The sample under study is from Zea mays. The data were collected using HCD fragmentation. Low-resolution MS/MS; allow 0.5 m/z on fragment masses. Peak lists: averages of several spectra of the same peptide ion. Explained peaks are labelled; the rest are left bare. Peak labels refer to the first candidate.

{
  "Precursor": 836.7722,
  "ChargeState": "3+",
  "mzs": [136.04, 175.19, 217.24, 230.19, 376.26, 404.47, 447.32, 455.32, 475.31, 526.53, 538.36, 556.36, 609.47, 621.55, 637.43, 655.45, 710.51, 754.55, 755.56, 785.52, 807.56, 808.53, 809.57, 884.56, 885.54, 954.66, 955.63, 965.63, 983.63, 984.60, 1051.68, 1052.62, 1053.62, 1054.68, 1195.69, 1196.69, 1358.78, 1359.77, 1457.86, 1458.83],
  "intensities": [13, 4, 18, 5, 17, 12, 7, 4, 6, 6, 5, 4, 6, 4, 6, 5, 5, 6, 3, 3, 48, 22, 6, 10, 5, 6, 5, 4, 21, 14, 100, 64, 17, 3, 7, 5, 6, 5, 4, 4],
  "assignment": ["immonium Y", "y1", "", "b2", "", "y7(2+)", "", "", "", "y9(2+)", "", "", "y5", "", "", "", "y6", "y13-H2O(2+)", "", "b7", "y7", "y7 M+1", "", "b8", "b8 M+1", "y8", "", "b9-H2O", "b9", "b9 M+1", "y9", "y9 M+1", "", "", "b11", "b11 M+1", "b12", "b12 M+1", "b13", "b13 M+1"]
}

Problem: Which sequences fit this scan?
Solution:
1) TKPEDLTVVPDYVPFPTTVAYR, very high, 99%

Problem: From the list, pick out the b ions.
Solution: b2, b7, b8, b9, b11, b12 and b13.

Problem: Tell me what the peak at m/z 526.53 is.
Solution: What appears at m/z 526.53 is y9(2+), namely the last 9 residues (PFPTTVAYR), charge 2+.

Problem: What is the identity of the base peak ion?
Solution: For m/z 1051.68, the assignment is y9: the last 9 residues (PFPTTVAYR), charge 1+.

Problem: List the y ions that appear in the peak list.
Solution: y1, y5, y6, y7, y8 and y9.